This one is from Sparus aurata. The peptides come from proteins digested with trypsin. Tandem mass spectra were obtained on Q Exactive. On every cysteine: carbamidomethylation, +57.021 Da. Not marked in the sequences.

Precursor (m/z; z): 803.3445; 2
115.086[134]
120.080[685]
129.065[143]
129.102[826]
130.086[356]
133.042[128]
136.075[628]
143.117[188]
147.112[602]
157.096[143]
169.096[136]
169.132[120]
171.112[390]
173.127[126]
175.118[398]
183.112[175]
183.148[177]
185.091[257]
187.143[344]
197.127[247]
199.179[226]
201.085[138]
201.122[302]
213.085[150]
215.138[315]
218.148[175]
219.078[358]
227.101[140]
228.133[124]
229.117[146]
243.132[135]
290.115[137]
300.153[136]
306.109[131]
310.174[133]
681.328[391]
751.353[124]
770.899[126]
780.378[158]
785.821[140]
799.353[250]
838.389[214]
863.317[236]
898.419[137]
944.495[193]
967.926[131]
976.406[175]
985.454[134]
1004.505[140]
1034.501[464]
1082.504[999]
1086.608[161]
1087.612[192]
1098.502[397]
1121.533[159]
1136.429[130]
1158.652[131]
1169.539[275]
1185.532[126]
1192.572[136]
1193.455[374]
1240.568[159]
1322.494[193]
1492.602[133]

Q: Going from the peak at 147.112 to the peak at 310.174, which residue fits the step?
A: It works out to 163.062, which fits tyrosine (Y) (residue mass 163.063).

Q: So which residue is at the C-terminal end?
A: The residue is lysine (K).

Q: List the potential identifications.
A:
1) IGLEGCLCDDYYK, probability 0.90

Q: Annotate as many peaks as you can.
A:
129.10  y(1)-18
130.09  y(1)-17
133.04  imm(C(cam))
136.08  imm(Y)
143.12  a(2)
147.11  y(1)
171.11  b(2)
300.15  GLE internal
310.17  y(2)
863.32  y(6)
976.41  y(7)
1136.43  y(8)
1193.46  y(9)
1322.49  y(10)
1492.60  y(12)

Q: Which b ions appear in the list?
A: b2.

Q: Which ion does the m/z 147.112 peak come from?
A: m/z 147.112 is labelled y(1), which refers to the last residue (K), charge 1+.

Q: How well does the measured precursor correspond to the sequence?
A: A theoretical m/z of 803.3498 puts the error at -6.6 ppm.

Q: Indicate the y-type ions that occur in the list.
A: y1, y2, y6, y7, y8, y9, y10 and y12.